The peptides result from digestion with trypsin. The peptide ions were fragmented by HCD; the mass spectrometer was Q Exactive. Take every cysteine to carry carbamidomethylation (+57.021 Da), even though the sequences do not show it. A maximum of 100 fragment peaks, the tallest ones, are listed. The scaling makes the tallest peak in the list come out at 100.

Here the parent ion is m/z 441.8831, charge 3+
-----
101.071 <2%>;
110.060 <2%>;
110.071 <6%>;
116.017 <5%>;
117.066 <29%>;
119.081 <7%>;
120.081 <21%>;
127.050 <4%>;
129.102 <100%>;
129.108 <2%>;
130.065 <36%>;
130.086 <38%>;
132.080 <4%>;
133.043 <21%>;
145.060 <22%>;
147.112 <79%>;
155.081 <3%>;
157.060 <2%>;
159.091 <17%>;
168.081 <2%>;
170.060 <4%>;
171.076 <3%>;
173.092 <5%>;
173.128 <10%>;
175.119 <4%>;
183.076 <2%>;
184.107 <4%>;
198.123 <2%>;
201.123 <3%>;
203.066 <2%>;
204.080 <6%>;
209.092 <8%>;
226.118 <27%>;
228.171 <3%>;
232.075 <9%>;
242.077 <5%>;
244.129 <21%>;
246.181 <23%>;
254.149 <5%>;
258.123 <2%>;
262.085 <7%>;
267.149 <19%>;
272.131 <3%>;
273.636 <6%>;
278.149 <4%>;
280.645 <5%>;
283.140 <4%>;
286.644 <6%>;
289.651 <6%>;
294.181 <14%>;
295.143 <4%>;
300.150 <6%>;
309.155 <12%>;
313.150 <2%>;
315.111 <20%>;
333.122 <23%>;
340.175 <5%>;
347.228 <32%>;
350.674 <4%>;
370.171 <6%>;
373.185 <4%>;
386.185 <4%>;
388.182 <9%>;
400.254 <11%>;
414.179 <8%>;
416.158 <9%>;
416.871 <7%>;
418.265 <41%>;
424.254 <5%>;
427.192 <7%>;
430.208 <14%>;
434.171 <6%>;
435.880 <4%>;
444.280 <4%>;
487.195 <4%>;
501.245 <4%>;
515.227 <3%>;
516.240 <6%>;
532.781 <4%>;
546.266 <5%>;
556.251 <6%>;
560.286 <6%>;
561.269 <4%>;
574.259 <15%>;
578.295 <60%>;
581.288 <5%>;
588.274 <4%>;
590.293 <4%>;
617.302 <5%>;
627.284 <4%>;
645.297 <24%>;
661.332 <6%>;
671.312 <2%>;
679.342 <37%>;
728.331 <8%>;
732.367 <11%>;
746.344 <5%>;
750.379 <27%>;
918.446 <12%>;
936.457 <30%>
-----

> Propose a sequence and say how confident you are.
GSDKWATCATVK 0.99

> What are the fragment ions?
117.066 a(2)
127.050 b(2)-H2O
129.102 y(1)-H2O
130.086 y(1)-NH3
133.043 Imm-C(cam)
145.060 b(2)
147.112 y(1)
155.081 internal AT-H2O
159.091 Imm-W
173.092 internal AT
201.123 y(4)-NH3(2+)
203.066 internal SD
204.080 internal CA-CO
228.171 y(2)-H2O
232.075 internal CA
242.077 b(3)-H2O
244.129 internal DK
246.181 y(2)
258.123 internal WA
262.085 internal TC
280.645 y(5)-H2O(2+)
289.651 y(5)(2+)
315.111 internal ATC-H2O
333.122 internal ATC
340.175 y(6)(2+)
347.228 y(3)
370.171 b(4)-H2O
388.182 b(4)
400.254 y(4)-H2O
418.265 y(4)
430.208 internal DKW
434.171 internal TCAT
435.880 p-H2O(3+)
501.245 internal DKWA
532.781 y(9)(2+)
546.266 a(5)
556.251 b(5)-H2O
560.286 y(5)-H2O
561.269 y(5)-NH3
574.259 b(5)
578.295 y(5)
581.288 y(10)-H2O(2+)
590.293 y(10)(2+)
617.302 a(6)
627.284 b(6)-H2O
645.297 b(6)
661.332 y(6)-H2O
679.342 y(6)
728.331 b(7)-H2O
732.367 y(7)-H2O
746.344 b(7)
750.379 y(7)
918.446 y(8)-H2O
936.457 y(8)

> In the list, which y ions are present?
y1, y2, y3, y4, y5, y6, y7, y8, y9 and y10.